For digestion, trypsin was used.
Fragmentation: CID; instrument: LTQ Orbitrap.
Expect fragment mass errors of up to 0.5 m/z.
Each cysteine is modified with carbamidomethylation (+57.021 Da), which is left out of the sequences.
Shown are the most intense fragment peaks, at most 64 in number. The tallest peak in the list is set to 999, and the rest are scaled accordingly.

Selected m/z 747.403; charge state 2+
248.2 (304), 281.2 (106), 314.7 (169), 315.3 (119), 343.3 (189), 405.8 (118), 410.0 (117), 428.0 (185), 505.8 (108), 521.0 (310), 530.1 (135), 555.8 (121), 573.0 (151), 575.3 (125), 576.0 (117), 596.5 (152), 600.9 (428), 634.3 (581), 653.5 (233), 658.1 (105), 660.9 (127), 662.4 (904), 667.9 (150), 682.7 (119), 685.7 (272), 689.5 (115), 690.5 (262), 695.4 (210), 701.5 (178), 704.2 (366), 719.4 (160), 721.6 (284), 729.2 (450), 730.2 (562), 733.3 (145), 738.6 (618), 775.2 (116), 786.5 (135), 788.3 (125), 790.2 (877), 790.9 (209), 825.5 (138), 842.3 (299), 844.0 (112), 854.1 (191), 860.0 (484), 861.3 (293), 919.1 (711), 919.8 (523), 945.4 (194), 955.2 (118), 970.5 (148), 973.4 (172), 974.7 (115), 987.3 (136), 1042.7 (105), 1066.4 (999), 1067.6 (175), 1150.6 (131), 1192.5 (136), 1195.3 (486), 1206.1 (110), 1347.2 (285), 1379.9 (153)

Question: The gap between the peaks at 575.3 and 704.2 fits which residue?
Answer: Gap 128.9: glutamate (E), residue mass 129.0.

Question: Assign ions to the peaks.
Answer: 248.2 (y2), 521.0 (y5), 634.3 (y6), 733.3 (y7), 790.2 (y8), 919.1 (y9), 1066.4 (y10), 1195.3 (y11), 662.4 (y12²⁺), 428.0 (b4), 575.3 (b5), 704.2 (b6), 860.0 (b8), 973.4 (b9), 410.0 (b4-H2O), 842.3 (b8-H2O), 955.2 (b9-H2O), 738.6 (precursor-H2O²⁺)

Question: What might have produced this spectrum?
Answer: IGQEFEGVISSVTK
Posterior probability: 0.99
Next best: none close

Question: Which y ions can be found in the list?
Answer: y2, y5, y6, y7, y8, y9, y10, y11 and y12.

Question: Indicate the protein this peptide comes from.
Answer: Ribonuclease R (rnr, A0A2T5IN73), residues 639 to 652.